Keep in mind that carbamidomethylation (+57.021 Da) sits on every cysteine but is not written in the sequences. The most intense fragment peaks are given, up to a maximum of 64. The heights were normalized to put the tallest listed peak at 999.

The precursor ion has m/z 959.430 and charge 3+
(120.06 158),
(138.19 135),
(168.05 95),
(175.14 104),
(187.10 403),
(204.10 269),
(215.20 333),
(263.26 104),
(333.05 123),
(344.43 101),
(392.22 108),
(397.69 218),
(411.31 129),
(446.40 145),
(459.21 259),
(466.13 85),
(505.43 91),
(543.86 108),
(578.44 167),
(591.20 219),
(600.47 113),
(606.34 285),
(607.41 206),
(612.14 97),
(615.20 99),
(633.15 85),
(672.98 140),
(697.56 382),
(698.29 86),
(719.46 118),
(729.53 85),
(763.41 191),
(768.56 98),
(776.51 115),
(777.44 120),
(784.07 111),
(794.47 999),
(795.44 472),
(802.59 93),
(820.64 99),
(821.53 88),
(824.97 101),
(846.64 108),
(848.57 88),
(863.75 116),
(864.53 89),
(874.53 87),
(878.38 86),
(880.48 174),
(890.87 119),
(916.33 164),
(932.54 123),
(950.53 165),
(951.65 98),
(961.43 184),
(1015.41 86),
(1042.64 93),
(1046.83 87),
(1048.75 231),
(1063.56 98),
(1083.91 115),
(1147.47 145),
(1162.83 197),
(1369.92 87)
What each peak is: 204.10 -> y2 +GK, 446.40 -> y4 +LE, 600.47 -> y6 +PG, 697.56 -> y7 +P, 794.47 -> y8 +P, 961.43 -> y9 +S[Phospho], 1048.75 -> y10 +S, 215.20 -> b2 +DV, 459.21 -> b4 +ED, 606.34 -> b5 +F, 719.46 -> b6 +I, 820.64 -> b7 +T, 776.51 -> y8-18, 777.44 -> y8-17, 950.53 -> y10-98, 1063.56 -> y11-98, 187.10 -> a2, 120.06 -> imm. F, 795.44 -> y8 M+1, 951.65 -> y10-98 M+1
Candidate: DVEDFITTSFDSQETLSS[Phospho]PPPGLEGK (confidence 95%)
Mods: phosphorylation on S18 | Elemental formula: C122H187N28O50P | Organism: Homo sapiens | Observed mass: 2875.268 Da | Order taken from the database: D1-V2, E3-D4, T8-L16, P21-G22, L23-E24, G25-K26

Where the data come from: The sample material stems from Homo sapiens. Sample conditions: material: fresh frozen brain tissue; clinical group: glioblastoma multiforme. Spectrometer: Orbitrap Fusion Lumos. Low-resolution MS/MS; allow 0.5 m/z on fragment masses.